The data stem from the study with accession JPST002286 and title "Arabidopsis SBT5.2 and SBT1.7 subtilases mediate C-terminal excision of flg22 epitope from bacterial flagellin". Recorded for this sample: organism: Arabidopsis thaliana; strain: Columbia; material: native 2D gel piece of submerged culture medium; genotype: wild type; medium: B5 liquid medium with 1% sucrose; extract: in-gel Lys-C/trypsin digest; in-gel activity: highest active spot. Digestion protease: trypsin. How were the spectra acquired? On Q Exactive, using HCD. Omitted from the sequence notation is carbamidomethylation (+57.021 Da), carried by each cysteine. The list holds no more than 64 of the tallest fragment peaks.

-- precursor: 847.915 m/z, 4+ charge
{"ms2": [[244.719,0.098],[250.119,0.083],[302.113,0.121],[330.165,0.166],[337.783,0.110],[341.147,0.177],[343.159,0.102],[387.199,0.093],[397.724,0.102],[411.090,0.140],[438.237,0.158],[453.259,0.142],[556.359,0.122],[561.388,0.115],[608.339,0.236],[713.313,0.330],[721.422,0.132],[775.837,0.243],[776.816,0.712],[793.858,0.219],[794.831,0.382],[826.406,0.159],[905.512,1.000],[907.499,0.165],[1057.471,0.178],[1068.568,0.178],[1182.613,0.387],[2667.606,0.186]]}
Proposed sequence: AFPENFTCPADSNLDLISTINYPSIGISGFK
Probability: 60%
Alternatives: none of these (prob. 40%)
Precursor neutral mass: 3387.631 Da
Ions assigned: y4 (438.237); y6 (608.339); y7 (721.422); y9 (905.512); y9++ (453.259); y10 (1068.568); y11 (1182.613); internal PEN (341.147); internal NLD (343.159)